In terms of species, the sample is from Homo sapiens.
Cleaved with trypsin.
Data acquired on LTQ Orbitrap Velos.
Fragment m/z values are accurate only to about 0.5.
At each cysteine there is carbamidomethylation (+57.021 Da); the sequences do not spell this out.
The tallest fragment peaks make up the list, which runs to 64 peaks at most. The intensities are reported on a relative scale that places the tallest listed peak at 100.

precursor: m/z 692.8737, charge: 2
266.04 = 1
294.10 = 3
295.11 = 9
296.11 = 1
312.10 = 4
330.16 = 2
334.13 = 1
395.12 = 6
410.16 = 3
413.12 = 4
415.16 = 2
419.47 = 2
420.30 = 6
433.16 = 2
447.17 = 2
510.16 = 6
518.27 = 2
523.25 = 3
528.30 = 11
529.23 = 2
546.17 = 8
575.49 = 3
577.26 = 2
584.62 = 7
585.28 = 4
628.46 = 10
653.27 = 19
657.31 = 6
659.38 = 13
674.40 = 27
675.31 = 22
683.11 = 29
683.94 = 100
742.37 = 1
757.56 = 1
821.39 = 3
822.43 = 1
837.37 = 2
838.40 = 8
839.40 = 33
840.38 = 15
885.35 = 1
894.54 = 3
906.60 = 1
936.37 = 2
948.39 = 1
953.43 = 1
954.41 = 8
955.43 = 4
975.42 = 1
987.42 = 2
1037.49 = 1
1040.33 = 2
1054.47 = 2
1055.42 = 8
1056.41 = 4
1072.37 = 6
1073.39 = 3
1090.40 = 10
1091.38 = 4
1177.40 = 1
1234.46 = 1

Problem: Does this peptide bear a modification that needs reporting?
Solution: Yes. Modification entry: a SILAC label on K8 and a SILAC label on K13.

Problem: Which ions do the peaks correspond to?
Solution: 295.11: y3 | 312.10: b3-H2O | 410.16: y4 | 413.12: b4-H2O | 420.30: y8^2 | 518.27: a5 | 523.25: y5 | 528.30: y10^2 | 546.17: b5 | 628.46: y12^2 | 683.94: precursor-H2O^2 | 821.39: y8-H2O | 839.40: y8 | 840.38: y8 M+1 | 954.41: y9 | 955.43: y9 M+1 | 975.42: b9 | 1055.42: y10 | 1056.41: y10 M+1 | 1072.37: b10-H2O | 1090.40: b10 | 1091.38: b10 M+1 | 1234.46: b12

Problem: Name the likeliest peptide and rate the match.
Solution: ESLTDPSK(+4)LDSGK(+4)
Probability correct: 0.99

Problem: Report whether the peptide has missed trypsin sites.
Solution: None.

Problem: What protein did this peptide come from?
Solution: Heat shock protein HSP 90-alpha A2 (HSP90AA2P, Q14568), residues 62 to 74; the same sequence is also encoded elsewhere (other genes: 5).